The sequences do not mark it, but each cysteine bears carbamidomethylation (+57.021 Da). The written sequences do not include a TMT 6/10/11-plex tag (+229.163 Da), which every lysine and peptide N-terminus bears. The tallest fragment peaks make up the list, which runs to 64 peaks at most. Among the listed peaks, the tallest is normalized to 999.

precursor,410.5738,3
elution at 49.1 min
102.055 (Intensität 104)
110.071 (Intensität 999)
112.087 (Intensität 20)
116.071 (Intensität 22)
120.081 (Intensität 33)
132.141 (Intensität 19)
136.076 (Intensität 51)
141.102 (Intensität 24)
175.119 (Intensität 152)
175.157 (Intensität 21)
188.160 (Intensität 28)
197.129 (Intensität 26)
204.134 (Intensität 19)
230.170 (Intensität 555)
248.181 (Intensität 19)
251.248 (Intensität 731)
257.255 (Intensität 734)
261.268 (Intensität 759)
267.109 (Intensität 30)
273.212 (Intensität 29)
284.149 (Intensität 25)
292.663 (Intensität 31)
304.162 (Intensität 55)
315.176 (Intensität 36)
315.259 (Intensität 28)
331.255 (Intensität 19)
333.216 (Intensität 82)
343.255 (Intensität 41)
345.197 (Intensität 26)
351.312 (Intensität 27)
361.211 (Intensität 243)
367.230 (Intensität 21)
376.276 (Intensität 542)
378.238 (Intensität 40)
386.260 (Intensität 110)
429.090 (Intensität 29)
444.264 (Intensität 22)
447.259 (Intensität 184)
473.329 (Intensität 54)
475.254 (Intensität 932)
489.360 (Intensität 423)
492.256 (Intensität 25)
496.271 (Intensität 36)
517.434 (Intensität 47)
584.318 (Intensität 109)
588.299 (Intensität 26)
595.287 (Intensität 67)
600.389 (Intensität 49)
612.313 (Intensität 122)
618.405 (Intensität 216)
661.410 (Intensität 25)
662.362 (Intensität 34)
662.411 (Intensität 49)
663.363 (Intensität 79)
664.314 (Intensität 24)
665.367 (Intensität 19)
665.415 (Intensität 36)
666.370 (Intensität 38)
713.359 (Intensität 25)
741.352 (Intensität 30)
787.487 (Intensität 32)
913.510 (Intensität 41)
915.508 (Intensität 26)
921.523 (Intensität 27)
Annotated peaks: {"376.276": "y1", "489.360": "y2", "618.405": "y3", "378.238": "y4++", "361.211": "b1", "475.254": "b3", "612.313": "b4", "741.352": "b5", "600.389": "y3-H2O", "333.216": "a1", "447.259": "a3", "584.318": "a4", "713.359": "a5", "267.109": "int HE", "102.055": "immonium E", "110.071": "immonium H", "230.170": "cleaved tag"}
Best match: MGGHELK
Estimated confidence: 45%
Next best: MGHGELK [30%]
Two adjacent residues could be the other way round.
Precursor neutral mass: 1228.700 Da

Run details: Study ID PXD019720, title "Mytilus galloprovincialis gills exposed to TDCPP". Organism(s): Mytilus galloprovincialis. Experimental condition: run type: fraction series; material: gills; mixed conditions: control, solvent control (acetone) and TDCPP 10 µg/L at 7 and 28 days; extract: high pH reversed-phase peptide fraction; fraction: fraction 4. Proteins were proteolysed with trypsin. The experiment used LTQ Orbitrap Elite as its mass spectrometer.